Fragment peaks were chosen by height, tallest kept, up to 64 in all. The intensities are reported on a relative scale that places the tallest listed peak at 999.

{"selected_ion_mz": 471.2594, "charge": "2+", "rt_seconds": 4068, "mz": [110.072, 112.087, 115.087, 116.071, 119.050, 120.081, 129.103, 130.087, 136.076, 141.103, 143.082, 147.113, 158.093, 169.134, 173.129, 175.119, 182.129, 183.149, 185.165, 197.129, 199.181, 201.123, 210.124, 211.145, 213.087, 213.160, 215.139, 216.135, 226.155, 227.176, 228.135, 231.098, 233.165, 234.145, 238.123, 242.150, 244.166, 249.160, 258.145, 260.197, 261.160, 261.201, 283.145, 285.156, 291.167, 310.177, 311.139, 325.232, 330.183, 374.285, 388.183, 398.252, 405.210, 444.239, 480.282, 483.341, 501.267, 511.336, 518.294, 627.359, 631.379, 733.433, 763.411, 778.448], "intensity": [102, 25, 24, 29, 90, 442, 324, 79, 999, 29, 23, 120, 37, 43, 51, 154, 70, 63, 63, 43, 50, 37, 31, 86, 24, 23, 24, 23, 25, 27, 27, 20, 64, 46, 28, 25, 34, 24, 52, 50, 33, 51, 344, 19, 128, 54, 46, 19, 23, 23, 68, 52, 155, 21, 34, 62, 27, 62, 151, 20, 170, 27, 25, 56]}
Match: YFILNGSK
Probability correct: 99%
Calculated monoisotopic mass: 940.5018 Da; Precursor mass error: +2.6 ppm; Intensity explained: 65%; Bond coverage: 7 of 7; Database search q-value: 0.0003; Observed mass: 940.504 Da; Order taken from the database: none
Peak identities:
* 147.113 = y(1) +K
* 234.145 = y(2) +S
* 291.167 = y(3) +G
* 405.210 = y(4) +N
* 518.294 = y(5) +L
* 631.379 = y(6) +I
* 778.448 = y(7) +F
* 311.139 = b(2) +YF
* 129.103 = y(1)-H2O
* 130.087 = y(1)-NH3
* 216.135 = y(2)-H2O
* 388.183 = y(4)-NH3
* 501.267 = y(5)-NH3
* 283.145 = a(2)
* 199.181 = internal IL-CO
* 227.176 = internal IL
* 228.135 = internal LN
* 233.165 = internal FI-CO
* 261.160 = internal FI
* 285.156 = internal LNG
* 120.081 = F immonium
* 136.076 = Y immonium

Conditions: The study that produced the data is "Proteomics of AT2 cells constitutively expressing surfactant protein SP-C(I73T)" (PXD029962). The specimen is from Mus musculus. Enzyme: trypsin. Which instrument and fragmentation? Q Exactive HF and HCD.